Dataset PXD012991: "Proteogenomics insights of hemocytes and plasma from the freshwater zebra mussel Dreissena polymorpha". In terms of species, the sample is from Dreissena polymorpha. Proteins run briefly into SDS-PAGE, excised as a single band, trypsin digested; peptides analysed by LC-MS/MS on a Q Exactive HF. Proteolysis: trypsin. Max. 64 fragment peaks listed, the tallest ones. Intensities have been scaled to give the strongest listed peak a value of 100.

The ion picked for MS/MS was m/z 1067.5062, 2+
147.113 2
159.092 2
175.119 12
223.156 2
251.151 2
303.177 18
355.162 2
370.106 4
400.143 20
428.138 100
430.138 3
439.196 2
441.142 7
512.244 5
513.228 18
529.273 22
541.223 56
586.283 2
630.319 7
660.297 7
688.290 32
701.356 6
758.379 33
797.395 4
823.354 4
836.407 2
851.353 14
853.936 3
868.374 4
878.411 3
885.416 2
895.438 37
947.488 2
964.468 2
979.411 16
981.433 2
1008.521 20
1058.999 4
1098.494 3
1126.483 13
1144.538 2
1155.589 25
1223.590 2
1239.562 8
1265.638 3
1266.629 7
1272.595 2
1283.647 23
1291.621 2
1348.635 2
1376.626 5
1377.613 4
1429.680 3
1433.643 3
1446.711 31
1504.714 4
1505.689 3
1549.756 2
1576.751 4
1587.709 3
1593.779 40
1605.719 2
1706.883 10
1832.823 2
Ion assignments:
175.119 → y1
223.156 → int(HI-CO)
251.151 → int(HI)
303.177 → y2
355.162 → int(PEQ)
400.143 → a3
428.138 → b3
439.196 → int(FYQ)
512.244 → y4-NH3
513.228 → a4
529.273 → y4
541.223 → b4
630.319 → y5
660.297 → a5
688.290 → b5
701.356 → y6
758.379 → y7
797.395 → y13 2+
823.354 → a6
851.353 → b6
853.936 → y14 2+
878.411 → y8-NH3
895.438 → y8
979.411 → b7
1008.521 → y9
1126.483 → b8
1155.589 → y10
1239.562 → b9
1265.638 → y11-H2O
1266.629 → y11-NH3
1283.647 → y11
1348.635 → a10
1376.626 → b10
1429.680 → y12-NH3
1433.643 → b11
1446.711 → y12
1576.751 → y13-NH3
1587.709 → b13-H2O
1593.779 → y13
1605.719 → b13
Rank 1: C(+39.99)FHIFYQFLHGATPEQR, 0.70; else anything else, 0.30
Measured neutral mass: 2132.998 Da